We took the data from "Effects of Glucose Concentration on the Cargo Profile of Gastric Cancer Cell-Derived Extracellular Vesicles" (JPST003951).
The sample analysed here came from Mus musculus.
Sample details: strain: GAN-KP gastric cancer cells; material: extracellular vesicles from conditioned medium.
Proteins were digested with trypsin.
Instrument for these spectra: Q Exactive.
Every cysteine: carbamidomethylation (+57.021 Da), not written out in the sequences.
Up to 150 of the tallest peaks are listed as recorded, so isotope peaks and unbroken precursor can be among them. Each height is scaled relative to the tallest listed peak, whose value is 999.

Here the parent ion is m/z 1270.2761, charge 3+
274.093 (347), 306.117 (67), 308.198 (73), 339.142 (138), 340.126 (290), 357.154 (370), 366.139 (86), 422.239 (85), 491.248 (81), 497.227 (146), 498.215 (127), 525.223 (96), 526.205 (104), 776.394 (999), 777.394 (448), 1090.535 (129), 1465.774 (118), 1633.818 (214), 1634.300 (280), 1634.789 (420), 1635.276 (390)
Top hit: QNNWPPLPSFCPVKPCFFQDISMEIPQEFQK (60%)
Observed mass: 3807.806 Da
Annotated peaks:
308.198 int. PPL
339.142 b3-H2O
340.126 b3-NH3
357.154 b3
422.239 y3
525.223 b4-H2O
526.205 b4-NH3
776.394 y6
777.394 y6 13C
1633.818 y27^2